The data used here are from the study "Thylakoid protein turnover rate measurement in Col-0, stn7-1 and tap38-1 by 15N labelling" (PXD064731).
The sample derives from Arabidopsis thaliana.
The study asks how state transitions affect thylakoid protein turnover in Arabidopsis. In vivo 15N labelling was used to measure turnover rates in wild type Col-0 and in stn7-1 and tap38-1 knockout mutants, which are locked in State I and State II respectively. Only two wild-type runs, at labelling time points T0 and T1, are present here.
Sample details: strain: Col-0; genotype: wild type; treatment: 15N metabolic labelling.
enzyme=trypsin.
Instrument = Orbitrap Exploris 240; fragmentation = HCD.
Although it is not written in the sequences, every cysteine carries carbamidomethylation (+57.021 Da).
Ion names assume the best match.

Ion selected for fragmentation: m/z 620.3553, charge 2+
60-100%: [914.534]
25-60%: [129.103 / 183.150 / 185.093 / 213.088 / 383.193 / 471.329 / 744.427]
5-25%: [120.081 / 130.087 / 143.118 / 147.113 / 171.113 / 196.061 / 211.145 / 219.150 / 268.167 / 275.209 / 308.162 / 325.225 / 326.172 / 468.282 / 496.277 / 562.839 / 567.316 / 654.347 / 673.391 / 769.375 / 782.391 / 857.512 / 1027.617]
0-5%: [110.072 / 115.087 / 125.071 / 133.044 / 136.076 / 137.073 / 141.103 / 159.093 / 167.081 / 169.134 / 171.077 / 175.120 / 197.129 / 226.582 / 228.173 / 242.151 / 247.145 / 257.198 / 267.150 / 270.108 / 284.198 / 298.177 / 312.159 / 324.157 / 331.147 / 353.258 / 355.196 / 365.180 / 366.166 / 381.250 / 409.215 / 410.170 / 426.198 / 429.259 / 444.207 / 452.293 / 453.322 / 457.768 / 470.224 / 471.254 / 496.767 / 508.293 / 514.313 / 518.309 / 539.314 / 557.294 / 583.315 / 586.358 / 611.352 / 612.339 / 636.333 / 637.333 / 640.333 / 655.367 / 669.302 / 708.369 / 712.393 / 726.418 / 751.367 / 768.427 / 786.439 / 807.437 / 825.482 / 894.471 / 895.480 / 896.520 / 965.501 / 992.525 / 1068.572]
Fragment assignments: y1 +K at 147.11; y2 +K at 275.21; y4 +PV at 471.33; y5 +D at 586.36; y6 +S at 673.39; y7 +A at 744.43; y8 +L at 857.51; y8^2 at 429.26; y9 +G at 914.53; y9^2 at 457.77; y10 +L at 1027.62; y10^2 at 514.31; y11^2 +P at 562.84; b2 +DP at 213.09; b3 +L at 326.17; b4 +G at 383.19; b5 +L at 496.28; b6 +A at 567.32; b7 +S at 654.35; b8 +D at 769.38; b10 +PV at 965.50; y1-H2O at 129.10; y1-NH3 at 130.09; y2-H2O at 257.20; y4-H2O at 453.32; y7-H2O at 726.42; y9-H2O at 896.52; b3-H2O at 308.16; b4-H2O at 365.18; b7-H2O at 636.33; b8-H2O at 751.37; a2 at 185.09; a3 at 298.18; a4 at 355.20; a5 at 468.28; precursor-H2O^2 at 611.35; int. LG-CO at 143.12; int. PV-CO at 169.13; int. LG at 171.11; int. PL-CO at 183.15; int. PV at 197.13; int. PL at 211.15; int. VK at 228.17; int. GLA at 242.15; int. PLG at 268.17; int. LGL at 284.20; int. DPV at 312.16; int. PVK at 325.23; int. PLGL at 381.25
Call: DPLGLASDPVKK (99%)
PTMs: none
Molecular formula: C55H94N14O18
Calculated monoisotopic mass: 1238.6871 Da
Matched intensity: 84%
Source protein: Chlorophyll a-b binding protein CP29.2, chloroplastic (LHCB4.2, Q9XF88)
Residues: 221-232
Measured neutral mass: 1238.696 Da